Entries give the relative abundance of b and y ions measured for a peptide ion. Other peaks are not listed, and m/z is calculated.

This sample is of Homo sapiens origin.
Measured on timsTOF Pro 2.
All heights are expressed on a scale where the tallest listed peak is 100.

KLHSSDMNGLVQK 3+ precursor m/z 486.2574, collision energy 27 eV
275.171 -> I=32 [y2]
334.672 -> I=73 [b6²⁺]
374.240 -> I=100 [y3]
379.245 -> I=64 [b3]
457.213 -> I=63 [b8²⁺]
466.277 -> I=15 [b4]
544.345 -> I=32 [y5]
664.835 -> I=15 [y12²⁺]
668.336 -> I=28 [b6]
789.429 -> I=32 [y7]
1078.520 -> I=13 [y10]

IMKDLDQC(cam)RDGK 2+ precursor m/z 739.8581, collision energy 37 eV
373.227 -> I=60 [b3]
475.262 -> I=77 [y4]
488.254 -> I=33 [b4]
601.338 -> I=100 [b5]
635.293 -> I=54 [y5]
716.365 -> I=12 [b6]
763.352 -> I=46 [y6]
878.378 -> I=65 [y7]
991.463 -> I=39 [y8]
1106.490 -> I=44 [y9]
1234.584 -> I=13 [y10]
1275.582 -> I=27 [b10]

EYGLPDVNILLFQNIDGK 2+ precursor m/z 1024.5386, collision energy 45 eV
350.135 -> I=100 [b3]
432.245 -> I=88 [y4]
546.288 -> I=61 [y5]
674.347 -> I=55 [y6]
774.367 -> I=12 [b7]
821.415 -> I=30 [y7]
934.499 -> I=12 [y8]
1001.494 -> I=12 [b9]
1047.583 -> I=30 [y9]
1114.578 -> I=37 [b10]
1274.710 -> I=24 [y11]
1373.779 -> I=14 [y12]
1585.858 -> I=17 [y14]

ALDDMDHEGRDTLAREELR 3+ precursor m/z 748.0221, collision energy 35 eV
494.283 -> I=100 [y8²⁺]
658.357 -> I=84 [y11²⁺]
977.932 -> I=57 [b17²⁺]
1255.501 -> I=68 [b11]
1469.633 -> I=41 [b13]

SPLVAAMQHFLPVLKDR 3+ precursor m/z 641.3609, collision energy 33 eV
298.176 -> I=23 [b3]
397.245 -> I=100 [b4]
418.241 -> I=23 [y3]
468.242 -> I=59 [b9²⁺]
468.282 -> I=56 [b5]
531.325 -> I=48 [y4]
539.319 -> I=94 [b6]
562.832 -> I=51 [y9²⁺]
630.393 -> I=12 [y5]
670.359 -> I=48 [b7]
692.382 -> I=77 [y11²⁺]
727.446 -> I=100 [y6]
727.900 -> I=31 [y12²⁺]
763.419 -> I=26 [y13²⁺]
812.953 -> I=24 [y14²⁺]
840.530 -> I=12 [y7]
869.495 -> I=52 [y15²⁺]
987.599 -> I=64 [y8]
1124.657 -> I=11 [y9]
1454.794 -> I=50 [y12]